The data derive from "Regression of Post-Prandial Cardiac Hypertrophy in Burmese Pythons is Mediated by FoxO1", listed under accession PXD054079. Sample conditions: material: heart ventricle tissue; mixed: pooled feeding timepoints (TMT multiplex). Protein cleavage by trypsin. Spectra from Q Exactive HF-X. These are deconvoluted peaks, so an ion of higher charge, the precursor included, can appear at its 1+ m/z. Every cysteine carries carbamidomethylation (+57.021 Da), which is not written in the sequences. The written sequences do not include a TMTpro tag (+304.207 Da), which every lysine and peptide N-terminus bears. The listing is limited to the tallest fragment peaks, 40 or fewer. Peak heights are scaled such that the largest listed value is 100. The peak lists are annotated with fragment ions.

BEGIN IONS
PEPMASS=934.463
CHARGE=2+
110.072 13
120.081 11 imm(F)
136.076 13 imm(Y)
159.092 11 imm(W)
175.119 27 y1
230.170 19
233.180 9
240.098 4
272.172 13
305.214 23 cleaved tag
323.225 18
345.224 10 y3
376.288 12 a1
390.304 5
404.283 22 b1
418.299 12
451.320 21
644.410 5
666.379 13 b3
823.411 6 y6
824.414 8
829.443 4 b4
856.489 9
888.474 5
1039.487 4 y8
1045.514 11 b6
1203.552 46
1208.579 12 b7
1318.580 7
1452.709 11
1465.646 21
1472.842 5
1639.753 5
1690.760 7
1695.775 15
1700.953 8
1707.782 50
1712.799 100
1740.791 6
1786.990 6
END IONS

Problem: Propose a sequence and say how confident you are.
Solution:
* VFDYSEYWEVAR, 99%

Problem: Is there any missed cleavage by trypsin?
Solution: None.